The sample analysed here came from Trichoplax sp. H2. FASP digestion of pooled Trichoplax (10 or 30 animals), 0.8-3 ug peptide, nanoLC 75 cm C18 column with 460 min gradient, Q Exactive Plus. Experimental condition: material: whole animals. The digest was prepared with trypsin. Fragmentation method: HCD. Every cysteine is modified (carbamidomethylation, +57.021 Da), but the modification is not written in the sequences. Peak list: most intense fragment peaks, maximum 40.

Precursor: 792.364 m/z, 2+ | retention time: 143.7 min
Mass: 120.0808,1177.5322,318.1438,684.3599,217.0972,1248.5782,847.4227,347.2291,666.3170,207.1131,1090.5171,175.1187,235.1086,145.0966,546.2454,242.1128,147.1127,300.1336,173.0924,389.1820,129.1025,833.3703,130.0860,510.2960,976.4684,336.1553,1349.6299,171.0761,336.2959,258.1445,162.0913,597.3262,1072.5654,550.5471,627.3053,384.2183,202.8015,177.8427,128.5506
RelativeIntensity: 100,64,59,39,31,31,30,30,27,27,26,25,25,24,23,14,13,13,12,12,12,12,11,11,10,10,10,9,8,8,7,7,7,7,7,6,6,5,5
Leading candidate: FSTASNEYSSYSLK
Est. probability: 99%
PTMs: none
Formula: C70H102N16O26
Theoretical neutral mass: 1582.7151 Da
Intensity explained: 79%
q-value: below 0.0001
Neutral mass: 1582.713 Da
Fragment annotation:
ion	m/z
y1	147.1127
y3	347.2291
y4	510.2960
y5	597.3262
y6	684.3599
y7	847.4227
y8	976.4684
y9	1090.5171
y10	1177.5322
y11	1248.5782
y12	1349.6299
b2	235.1086
b3	336.1553
y1-H2O	129.1025
y1-NH3	130.0860
y12-H2O++	666.3170
b2-H2O	217.0972
b3-H2O	318.1438
b4-H2O	389.1820
a2	207.1131
internal-TA-CO	145.0966
internal-TA	173.0924
F immonium	120.0808